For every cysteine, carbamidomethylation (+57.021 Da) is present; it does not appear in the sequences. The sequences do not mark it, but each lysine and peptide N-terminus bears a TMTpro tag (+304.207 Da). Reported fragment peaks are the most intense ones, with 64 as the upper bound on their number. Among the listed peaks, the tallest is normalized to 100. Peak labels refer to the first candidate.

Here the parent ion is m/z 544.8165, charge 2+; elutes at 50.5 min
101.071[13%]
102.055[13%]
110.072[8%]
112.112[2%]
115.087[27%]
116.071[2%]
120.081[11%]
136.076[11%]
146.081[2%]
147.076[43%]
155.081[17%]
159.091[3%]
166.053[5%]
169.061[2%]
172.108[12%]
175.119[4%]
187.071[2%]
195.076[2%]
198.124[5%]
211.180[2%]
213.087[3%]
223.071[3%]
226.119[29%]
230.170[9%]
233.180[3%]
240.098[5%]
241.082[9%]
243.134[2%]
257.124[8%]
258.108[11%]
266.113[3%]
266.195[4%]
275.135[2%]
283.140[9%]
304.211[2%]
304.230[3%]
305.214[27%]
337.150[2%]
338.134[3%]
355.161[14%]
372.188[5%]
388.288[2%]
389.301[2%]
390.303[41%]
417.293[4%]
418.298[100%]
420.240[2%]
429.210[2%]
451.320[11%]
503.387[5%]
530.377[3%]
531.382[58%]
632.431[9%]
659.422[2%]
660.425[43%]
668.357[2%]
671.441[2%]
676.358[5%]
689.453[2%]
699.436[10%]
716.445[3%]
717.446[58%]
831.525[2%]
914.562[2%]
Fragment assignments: immonium Q = 101.071, immonium E = 102.055, y1 = 147.076, int GP = 155.081, int EG-H2O = 169.061, int EG = 187.071, int PQ-CO = 198.124, int PQ = 226.119, int LE = 243.134, y2-H2O = 257.124, y2-NH3 = 258.108, y2 = 275.135, int GPQ = 283.140, tag ion = 305.214, y3-NH3 = 355.161, y3 = 372.188, a1 = 390.303, b1 = 418.298, y4 = 429.210, a2 = 503.387, b2 = 531.382, a3 = 632.431, b3 = 660.425, a4 = 689.453, b4-H2O = 699.436, b4 = 717.446
Top hit: ILEGPQQ (firm)
Mods: only the fixed ones | Molecular formula: C42[13C]7H82N10[15N]2O15 | Mass error: -1.3 ppm | Share of listed intensity explained: 75% | Bond coverage: 6 of 6 | Protein: DNA-directed RNA polymerase I subunit RPA34 (POLR1G, O15446) | Organism: Homo sapiens | Observed mass: 1087.618 Da | Termini: one end was not made by the enzyme | Order not fixed by the main ion series: none

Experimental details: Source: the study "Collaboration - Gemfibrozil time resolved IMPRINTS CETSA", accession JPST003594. Sample from Homo sapiens. Experimental condition: strain: PC3; fraction: 7. Digest: trypsin. Fragmentation was carried out by HCD, with Q Exactive as the instrument.